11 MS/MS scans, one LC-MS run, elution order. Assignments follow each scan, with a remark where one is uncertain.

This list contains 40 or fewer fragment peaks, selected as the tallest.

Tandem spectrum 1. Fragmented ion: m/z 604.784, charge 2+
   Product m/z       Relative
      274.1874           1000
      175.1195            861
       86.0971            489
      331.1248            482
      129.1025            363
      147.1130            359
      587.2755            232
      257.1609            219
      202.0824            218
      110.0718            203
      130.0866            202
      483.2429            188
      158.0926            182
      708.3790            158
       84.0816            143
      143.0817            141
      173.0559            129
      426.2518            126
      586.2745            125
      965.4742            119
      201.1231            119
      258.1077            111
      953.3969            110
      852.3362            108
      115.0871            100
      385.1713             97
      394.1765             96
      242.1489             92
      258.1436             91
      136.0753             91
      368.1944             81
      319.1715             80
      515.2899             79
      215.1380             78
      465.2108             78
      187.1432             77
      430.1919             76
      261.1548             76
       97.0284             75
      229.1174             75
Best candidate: AALTSDNAAC(+57.02)SK, probability 0.99
Identified fragments:
84.0816	imm(K-NH3)
86.0971	imm(L/I)
115.0871	a2
129.1025	y1-H2O
130.0866	y1-NH3
143.0817	b2
147.1130	y1
394.1765	y3
465.2108	y4
953.3969	y9

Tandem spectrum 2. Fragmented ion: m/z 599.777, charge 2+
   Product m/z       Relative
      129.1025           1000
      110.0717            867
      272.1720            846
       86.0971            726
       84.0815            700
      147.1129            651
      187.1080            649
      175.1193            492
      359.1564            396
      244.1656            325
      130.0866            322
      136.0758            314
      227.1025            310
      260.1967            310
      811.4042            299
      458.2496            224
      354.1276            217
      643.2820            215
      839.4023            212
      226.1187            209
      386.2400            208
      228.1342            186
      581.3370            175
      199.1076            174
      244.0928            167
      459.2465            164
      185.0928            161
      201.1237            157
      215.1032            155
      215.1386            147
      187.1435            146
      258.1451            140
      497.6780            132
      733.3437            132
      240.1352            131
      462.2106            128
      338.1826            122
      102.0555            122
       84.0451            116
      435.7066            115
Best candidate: KYEDC(+57.02)AGDLK, probability 0.60; alternatively something unlisted, probability 0.40
Identified fragments:
84.0451	imm(E-H2O)
84.0815	imm(K-NH3)
86.0971	imm(L/I)
102.0555	imm(E)
129.1025	y1-H2O
130.0866	y1-NH3
136.0758	imm(Y)
147.1129	y1
260.1967	y2

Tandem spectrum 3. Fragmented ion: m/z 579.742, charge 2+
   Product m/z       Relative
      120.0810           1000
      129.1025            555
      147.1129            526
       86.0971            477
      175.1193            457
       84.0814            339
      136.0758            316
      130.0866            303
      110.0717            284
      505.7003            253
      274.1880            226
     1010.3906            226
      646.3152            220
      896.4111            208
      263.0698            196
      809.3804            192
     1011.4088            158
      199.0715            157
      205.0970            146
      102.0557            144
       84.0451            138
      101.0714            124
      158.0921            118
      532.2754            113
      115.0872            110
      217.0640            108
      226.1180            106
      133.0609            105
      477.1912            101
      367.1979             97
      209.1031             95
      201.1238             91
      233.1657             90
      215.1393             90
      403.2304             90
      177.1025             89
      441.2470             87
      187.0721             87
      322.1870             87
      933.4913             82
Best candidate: M(+15.99)DSYNEEVR, probability 0.99
Identified fragments:
84.0451	imm(E-H2O)
102.0557	imm(E)
136.0758	imm(Y)
158.0921	y1-NH3
175.1193	y1
199.0715	b2-CH4SO
263.0698	b2
274.1880	y2
403.2304	y3
532.2754	y4
646.3152	y5
809.3804	y6
896.4111	y7

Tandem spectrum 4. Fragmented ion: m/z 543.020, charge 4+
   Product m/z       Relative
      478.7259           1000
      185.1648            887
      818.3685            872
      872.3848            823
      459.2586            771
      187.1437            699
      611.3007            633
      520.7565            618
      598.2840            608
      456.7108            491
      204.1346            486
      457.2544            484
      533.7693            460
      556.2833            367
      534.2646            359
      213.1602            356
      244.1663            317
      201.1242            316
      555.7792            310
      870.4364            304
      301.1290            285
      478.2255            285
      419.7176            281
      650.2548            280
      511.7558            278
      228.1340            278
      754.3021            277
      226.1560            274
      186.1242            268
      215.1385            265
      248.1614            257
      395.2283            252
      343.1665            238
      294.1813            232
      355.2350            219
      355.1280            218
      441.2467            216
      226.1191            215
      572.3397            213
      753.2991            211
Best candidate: KPNEEYGLQGTNHELPGTGK, probability 0.90
Identified fragments:
186.1242	y2-H2O
204.1346	y2
226.1191	b4-H2O++
226.1560	b2
419.7176	y8++
441.2467	y5-H2O
459.2586	y5
555.7792	y11++
556.2833	y11++ isotope
572.3397	y6
598.2840	b5
611.3007	y12-NH3++
818.3685	b7

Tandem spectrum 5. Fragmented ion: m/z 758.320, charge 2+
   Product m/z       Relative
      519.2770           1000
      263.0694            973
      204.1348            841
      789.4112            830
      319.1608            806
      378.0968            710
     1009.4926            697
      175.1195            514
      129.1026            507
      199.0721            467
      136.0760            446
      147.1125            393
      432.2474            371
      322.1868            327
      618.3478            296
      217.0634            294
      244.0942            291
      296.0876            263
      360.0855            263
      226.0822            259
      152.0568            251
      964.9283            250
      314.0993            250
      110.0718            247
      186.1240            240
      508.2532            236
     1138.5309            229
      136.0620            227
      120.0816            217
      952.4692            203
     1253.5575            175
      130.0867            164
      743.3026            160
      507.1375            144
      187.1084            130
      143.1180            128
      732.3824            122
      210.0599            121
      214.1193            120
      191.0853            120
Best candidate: M(+15.99)DDEGYGNVSLDGK, probability 0.99
Identified fragments:
129.1026	y1-H2O
130.0867	y1-NH3
136.0760	imm(Y)
147.1125	y1
186.1240	y2-H2O
187.1084	y2-NH3
199.0721	b2-CH4SO
204.1348	y2
214.1193	int(NV)
263.0694	b2
314.0993	b3-CH4SO
319.1608	y3
360.0855	b3-H2O
378.0968	b3
432.2474	y4
507.1375	b4
519.2770	y5
618.3478	y6
732.3824	y7
789.4112	y8
952.4692	y9
1009.4926	y10
1138.5309	y11
1253.5575	y12

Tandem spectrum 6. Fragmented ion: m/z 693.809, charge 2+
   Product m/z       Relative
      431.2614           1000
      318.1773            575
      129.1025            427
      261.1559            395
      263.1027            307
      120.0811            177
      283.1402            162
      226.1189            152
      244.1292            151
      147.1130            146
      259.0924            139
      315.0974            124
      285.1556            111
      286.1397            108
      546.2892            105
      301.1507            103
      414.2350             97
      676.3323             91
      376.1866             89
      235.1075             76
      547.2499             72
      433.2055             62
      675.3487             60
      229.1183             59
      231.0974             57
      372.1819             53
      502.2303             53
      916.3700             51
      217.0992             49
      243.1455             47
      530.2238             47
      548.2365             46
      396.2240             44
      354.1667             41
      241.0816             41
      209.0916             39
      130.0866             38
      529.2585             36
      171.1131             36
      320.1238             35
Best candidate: EEIVYSM(+15.99)ENEK, probability 0.85; alternatively something unlisted, probability 0.15
Identified fragments:
129.1025	y1-H2O
130.0866	y1-NH3
147.1130	y1
231.0974	a2
241.0816	b2-H2O
259.0924	b2
354.1667	b3-H2O
372.1819	b3
916.3700	y7

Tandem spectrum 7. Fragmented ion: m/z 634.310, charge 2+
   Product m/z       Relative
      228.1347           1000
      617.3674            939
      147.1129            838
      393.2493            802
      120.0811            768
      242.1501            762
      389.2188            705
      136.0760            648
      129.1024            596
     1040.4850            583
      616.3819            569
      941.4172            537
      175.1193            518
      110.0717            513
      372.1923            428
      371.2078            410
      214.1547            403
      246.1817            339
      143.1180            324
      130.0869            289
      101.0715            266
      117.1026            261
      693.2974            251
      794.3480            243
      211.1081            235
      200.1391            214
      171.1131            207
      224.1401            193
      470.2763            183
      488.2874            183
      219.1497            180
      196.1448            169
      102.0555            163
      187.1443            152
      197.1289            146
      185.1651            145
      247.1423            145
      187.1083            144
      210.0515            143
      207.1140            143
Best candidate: VQVFTGVC(+57.02)SDR, probability 0.99
Identified fragments:
101.0715	imm(Q)
120.0811	imm(F)
175.1193	y1
200.1391	a2
211.1081	b2-NH3
228.1347	b2
693.2974	y6
794.3480	y7
941.4172	y8
1040.4850	y9

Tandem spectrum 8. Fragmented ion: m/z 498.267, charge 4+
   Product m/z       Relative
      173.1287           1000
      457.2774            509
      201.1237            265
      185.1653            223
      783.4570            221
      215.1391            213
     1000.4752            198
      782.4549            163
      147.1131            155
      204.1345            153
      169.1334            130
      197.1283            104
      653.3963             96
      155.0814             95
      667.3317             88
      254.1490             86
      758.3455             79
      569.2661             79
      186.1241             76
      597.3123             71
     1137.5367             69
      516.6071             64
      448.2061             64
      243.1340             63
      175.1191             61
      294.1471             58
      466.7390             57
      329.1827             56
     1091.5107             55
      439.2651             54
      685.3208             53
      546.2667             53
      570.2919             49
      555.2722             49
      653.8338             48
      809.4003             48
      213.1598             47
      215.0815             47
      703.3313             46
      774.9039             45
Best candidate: SLEIPRPYEDHPVPGVGK, probability 0.90
Identified fragments:
147.1131	y1
155.0814	int(PG)
169.1334	int(PV-CO)
173.1287	a2
186.1241	y2-H2O
197.1283	int(PV)
201.1237	b2
204.1345	y2
215.1391	int(LE-CO)
243.1340	int(LE)
254.1490	int(VPG)
457.2774	y5
516.6071	y14+++
546.2667	int(RPYE)
597.3123	y16+++
653.3963	y7
758.3455	int(PRPYED)

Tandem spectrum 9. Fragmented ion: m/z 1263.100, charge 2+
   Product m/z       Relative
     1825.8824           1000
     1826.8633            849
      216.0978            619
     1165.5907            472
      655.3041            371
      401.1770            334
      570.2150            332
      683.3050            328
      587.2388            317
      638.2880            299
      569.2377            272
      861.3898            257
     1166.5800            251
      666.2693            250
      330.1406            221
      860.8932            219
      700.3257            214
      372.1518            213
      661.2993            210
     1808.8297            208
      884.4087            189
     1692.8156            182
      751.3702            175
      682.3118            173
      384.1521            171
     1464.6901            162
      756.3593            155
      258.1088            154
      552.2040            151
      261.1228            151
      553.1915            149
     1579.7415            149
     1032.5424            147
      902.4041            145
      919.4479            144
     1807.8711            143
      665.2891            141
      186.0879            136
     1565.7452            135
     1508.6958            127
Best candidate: NTNAGELPYTANNPAIQTHEAAID, probability 0.90
Identified fragments:
186.0879	int(NA)
216.0978	b2
258.1088	int(AGE)
261.1228	int(PY)
330.1406	b3
372.1518	int(NAGE)
384.1521	b4-NH3
401.1770	b4
569.2377	b6-H2O
570.2150	b6-NH3
587.2388	b6
655.3041	y6
682.3118	b7-H2O
683.3050	b7-NH3
700.3257	b7
756.3593	y7
884.4087	y8
1165.5907	y11
1464.6901	y14
1565.7452	y15
1807.8711	y17-H2O
1808.8297	y17-NH3
1825.8824	y17

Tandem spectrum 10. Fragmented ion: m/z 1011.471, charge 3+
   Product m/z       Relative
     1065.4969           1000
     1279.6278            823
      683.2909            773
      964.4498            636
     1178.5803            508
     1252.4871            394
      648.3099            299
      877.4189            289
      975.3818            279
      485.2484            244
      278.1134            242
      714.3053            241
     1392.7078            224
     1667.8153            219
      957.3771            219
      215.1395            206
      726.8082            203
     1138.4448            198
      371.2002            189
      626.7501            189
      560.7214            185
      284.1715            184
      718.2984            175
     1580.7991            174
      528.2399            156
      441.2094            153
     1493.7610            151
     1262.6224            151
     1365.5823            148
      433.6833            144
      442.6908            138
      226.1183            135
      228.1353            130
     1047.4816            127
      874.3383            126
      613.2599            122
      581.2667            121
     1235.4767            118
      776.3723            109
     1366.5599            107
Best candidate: TPQNSADC(+57.02)TYNLSSTLTLTSTQYNSHK, probability 0.60; alternatively PTQNSADC(+57.02)TYNLSSTLTLTSTQYNSHK, probability 0.40
The order of two neighbouring residues is in doubt.
Identified fragments (best match):
215.1395	int(TL)
226.1183	int(PQ)
228.1353	int(NL)
278.1134	int(YN)
284.1715	y2
371.2002	y3
441.2094	b4
485.2484	y4
528.2399	b5
581.2667	b6-H2O
613.2599	int(PQNSAD)
648.3099	y5
714.3053	b7
776.3723	y6
874.3383	b8
877.4189	y7
957.3771	b9-H2O
964.4498	y8
975.3818	b9
1047.4816	y9-H2O
1065.4969	y9
1138.4448	b10
1178.5803	y10
1235.4767	b11-NH3
1252.4871	b11
1279.6278	y11
1365.5823	b12
1392.7078	y12
1493.7610	y13
1580.7991	y14
1667.8153	y15

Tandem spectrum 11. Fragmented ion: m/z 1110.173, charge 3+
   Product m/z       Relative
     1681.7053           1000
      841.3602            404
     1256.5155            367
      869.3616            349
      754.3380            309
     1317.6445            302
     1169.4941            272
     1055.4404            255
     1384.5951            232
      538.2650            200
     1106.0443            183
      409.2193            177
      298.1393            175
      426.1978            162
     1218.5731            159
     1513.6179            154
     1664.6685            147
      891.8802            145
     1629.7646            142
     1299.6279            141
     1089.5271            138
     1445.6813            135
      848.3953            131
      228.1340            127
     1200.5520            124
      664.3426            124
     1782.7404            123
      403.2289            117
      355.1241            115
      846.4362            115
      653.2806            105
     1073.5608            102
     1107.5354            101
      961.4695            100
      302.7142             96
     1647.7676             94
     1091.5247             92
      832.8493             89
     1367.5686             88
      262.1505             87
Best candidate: EDQPLQHIQEVQTTPAEQSNWDTDEFSR, probability 0.99
Identified fragments:
228.1340	int(VQ)
262.1505	y2
298.1393	int(PAE)
355.1241	b3-H2O
409.2193	y3
426.1978	int(PAEQ)
538.2650	y4
653.2806	y5
754.3380	y6
832.8493	y14-NH3++
841.3602	y14++
848.3953	b7
869.3616	y7
891.8802	y15++
961.4695	b8
1055.4404	y8
1089.5271	b9
1169.4941	y9
1200.5520	b10-H2O
1218.5731	b10
1256.5155	y10
1299.6279	b11-H2O
1317.6445	b11
1367.5686	y11-NH3
1384.5951	y11
1445.6813	b12
1513.6179	y12
1629.7646	b14-H2O
1647.7676	b14
1664.6685	y14-NH3
1681.7053	y14
1782.7404	y15

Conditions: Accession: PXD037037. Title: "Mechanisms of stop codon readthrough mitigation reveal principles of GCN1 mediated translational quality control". The study covers Caenorhabditis elegans and Homo sapiens. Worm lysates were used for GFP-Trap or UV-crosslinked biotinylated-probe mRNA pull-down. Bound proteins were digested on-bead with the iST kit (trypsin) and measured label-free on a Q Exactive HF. Protease used: trypsin. Run on Q Exactive HF, fragmented with HCD.